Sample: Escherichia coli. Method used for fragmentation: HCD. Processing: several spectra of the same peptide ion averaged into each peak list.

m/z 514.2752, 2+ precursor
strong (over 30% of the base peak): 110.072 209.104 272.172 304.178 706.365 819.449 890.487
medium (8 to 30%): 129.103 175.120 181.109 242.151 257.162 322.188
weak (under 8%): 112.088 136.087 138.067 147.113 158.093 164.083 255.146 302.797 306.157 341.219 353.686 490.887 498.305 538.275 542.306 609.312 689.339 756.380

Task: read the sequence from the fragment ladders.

The precursor ion (m/z 514.2752, charge 2+) has a neutral mass of 1026.536 Da.

y series, reading in from the C-terminus, initial value water plus a proton (19.018):
y1 175.120: +156.102 = R
y2 272.172: +97.052 = P
y4 538.275: +266.103 = maybe E + H; order not shown
y5 609.312: +71.037 = A
y6 706.365: +97.053 = P
y7 819.449: +113.084 = L/I
y8 890.487: +71.038 = A
Last y ion to whole peptide (MH+): 137.06 = H

Here is the b series, read from the N-terminus and starting from a proton (1.007):
b2 209.104: +208.097 = maybe A + H; order not shown
b3 322.188: +113.084 = L/I
b ion 756.380: +434.192 = an unassigned stretch
(MH+ - H2O) less the final b ion: 253.15 = maybe P + R; order not shown

From these steps alone: HALPA<gap 266.103>PR. L is written for L/I.

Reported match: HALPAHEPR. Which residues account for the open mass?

- HE: calculated 266.102, observed 266.103
Peptide mass: 1026.536 Da (calculated).

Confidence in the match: 0.99
Assignments:
  706.365 y(6)
  209.104 b(2)
  304.178 b(3)-H2O
  110.072 H immonium
  272.172 y(2)
  819.449 y(7)
  890.487 y(8)
  181.109 a(2)
  175.120 y(1)
  322.188 b(3)
  353.686 y(6)²⁺
  756.380 b(7)
  609.312 y(5)
  689.339 y(6)-NH3
  255.146 y(2)-NH3
  538.275 y(4)
  158.093 y(1)-NH3
  306.157 int. PAH
  112.088 R-NH3 immonium